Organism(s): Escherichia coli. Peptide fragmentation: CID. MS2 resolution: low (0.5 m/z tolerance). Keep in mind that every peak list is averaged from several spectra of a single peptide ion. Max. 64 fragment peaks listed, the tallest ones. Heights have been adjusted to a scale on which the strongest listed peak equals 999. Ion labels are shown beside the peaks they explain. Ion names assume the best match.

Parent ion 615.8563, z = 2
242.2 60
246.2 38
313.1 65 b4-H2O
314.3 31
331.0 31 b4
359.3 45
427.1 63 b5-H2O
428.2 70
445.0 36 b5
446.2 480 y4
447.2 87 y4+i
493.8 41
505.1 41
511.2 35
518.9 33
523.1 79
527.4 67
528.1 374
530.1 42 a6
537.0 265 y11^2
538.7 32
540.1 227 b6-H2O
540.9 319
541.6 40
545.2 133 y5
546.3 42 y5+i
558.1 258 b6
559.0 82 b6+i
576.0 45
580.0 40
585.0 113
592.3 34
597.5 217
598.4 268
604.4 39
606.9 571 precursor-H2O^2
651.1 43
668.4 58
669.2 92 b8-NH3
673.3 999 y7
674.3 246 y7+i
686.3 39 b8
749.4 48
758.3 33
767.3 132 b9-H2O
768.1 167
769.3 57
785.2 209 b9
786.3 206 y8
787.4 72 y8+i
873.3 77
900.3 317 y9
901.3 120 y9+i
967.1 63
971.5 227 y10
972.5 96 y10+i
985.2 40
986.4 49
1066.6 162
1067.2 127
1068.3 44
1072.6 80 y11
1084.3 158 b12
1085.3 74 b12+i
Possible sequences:
  SATANLGAVSLVK (very high, 99%)
Mods: none; Calculated mass: 1229.6980 Da; Matched intensity: 64%; Protein match: Flagellin (fliC, P04949); Organism: Escherichia coli